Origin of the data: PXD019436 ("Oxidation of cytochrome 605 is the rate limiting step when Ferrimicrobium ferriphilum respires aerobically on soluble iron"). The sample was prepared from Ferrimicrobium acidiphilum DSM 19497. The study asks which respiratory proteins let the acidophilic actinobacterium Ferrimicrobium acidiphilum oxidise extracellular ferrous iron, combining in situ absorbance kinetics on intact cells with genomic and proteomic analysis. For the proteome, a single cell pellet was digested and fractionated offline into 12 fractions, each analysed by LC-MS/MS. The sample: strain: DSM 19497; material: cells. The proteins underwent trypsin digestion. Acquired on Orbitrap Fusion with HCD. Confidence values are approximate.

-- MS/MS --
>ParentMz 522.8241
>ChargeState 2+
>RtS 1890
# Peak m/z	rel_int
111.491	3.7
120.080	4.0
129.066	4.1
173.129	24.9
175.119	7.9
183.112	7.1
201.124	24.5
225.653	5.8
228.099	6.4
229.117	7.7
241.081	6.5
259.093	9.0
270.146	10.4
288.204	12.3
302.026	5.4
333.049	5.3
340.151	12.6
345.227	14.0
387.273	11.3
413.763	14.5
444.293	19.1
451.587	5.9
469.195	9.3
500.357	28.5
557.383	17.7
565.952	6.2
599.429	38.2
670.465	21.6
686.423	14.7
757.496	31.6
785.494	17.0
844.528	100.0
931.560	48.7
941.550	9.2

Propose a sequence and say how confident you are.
{"LSSSAVLVIR": 0.99}

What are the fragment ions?
173.129 (a2), 175.119 (y1), 183.112 (b2-18), 201.124 (b2), 270.146 (b3-18), 288.204 (y2), 387.273 (y3), 413.763 (y8-18(2+)), 500.357 (y4), 599.429 (y5), 670.465 (y6), 757.496 (y7), 844.528 (y8), 931.560 (y9)

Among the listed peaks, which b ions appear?
b2.